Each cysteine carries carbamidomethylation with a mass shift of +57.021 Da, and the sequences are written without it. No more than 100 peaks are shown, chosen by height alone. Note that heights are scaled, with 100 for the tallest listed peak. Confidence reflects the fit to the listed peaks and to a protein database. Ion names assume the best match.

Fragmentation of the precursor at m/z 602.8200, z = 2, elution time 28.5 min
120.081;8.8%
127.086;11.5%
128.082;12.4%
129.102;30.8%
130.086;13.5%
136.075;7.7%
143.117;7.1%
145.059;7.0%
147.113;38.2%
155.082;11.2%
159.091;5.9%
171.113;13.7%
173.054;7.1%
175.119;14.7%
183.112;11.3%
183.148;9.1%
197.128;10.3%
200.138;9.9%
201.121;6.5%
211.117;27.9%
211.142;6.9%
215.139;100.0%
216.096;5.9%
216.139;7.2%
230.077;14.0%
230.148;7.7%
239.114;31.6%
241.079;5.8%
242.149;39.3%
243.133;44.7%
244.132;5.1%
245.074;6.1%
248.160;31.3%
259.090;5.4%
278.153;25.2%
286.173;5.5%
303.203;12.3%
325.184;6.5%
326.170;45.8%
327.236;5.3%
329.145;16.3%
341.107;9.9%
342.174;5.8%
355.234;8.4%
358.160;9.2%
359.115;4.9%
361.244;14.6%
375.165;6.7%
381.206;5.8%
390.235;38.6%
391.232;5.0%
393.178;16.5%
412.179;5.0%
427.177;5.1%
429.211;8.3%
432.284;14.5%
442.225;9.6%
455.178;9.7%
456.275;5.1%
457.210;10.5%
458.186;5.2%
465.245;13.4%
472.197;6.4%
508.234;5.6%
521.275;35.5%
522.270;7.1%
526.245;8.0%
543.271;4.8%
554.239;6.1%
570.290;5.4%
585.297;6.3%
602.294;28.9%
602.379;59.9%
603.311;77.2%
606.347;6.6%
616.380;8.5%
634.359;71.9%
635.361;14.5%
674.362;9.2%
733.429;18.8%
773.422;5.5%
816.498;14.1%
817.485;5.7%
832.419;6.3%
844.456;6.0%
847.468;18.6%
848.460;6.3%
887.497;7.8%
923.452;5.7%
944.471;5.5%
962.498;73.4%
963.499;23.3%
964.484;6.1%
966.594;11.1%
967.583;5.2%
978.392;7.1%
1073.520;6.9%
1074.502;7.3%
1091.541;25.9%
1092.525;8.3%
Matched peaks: 215.139 = a2, 962.498 = y9, 634.359 = y6, 243.133 = b2, 390.235 = y4, 147.113 = y1, 521.275 = y5, 129.102 = y1-H2O, 1091.541 = y10, 963.499 = y9 isotope, 733.429 = y7, 847.468 = y8, 329.145 = int(DNV), 635.361 = y6 isotope, 230.077 = int(DN), 130.086 = y1-NH3, 303.203 = y3, 455.178 = b4-NH3, 358.160 = b3, 1074.502 = y10-NH3, 216.139 = a2 isotope, 145.059 = int(SG), 1073.520 = y10-H2O, 554.239 = b5-NH3, 286.173 = y3-NH3, 458.186 = int(EDNV)
Candidate sequences:
1. LEDNVLMSGVK (confidence 90%)
Modifications: none; Mass error: +7.1 ppm; Backbone bonds with an ion: 9 of 10; Species: Homo sapiens; Observed mass: 1203.625 Da; Stretches of unproven order: G9-V10

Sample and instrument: Sample organism: Homo sapiens. Fragmentation was carried out by HCD.